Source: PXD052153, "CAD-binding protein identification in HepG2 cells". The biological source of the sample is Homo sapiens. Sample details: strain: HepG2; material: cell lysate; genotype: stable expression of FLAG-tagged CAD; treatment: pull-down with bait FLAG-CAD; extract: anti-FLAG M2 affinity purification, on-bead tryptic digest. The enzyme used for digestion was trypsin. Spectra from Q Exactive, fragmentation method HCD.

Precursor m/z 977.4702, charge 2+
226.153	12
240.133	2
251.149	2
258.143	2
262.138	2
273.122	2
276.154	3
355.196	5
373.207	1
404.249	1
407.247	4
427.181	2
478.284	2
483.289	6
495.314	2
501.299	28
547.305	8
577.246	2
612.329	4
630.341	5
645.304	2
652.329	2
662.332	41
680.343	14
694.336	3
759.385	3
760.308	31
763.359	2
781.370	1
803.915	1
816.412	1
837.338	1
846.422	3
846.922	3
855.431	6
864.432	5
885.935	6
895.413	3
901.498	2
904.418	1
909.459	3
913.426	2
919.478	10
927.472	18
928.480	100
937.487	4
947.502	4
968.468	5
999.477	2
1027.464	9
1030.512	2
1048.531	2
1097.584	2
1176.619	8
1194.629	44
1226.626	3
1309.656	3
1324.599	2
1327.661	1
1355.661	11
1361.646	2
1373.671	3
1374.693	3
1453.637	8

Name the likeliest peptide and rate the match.
IHRAS[Phospho]DPGLPAEEPKEK
Match confidence: 99%
Could also be: n/a

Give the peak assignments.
{"226.153": "internal-PK", "251.149": "b2", "258.143": "y2-H2O", "276.154": "y2", "355.196": "internal-EPK", "404.249": "y3", "407.247": "b3", "427.181": "internal-PAEE", "478.284": "b4", "483.289": "y4-H2O", "501.299": "y4", "547.305": "b5-H3PO4", "612.329": "y5-H2O", "630.341": "y5", "652.329": "internal-PAEEPK", "662.332": "b6-H3PO4", "759.385": "y6", "760.308": "b6", "816.412": "b8-H3PO4", "855.431": "b16-H3PO4^2", "895.413": "b16-H2O^2", "904.418": "b16^2", "909.459": "y8-H2O", "927.472": "y8", "928.480": "parent-H3PO4^2", "968.468": "parent-H2O^2", "999.477": "a9", "1027.464": "b9", "1097.584": "y10", "1176.619": "y11-H2O", "1194.629": "y11", "1226.626": "b12-H3PO4", "1309.656": "y12", "1324.599": "b12", "1355.661": "b13-H3PO4", "1453.637": "b13"}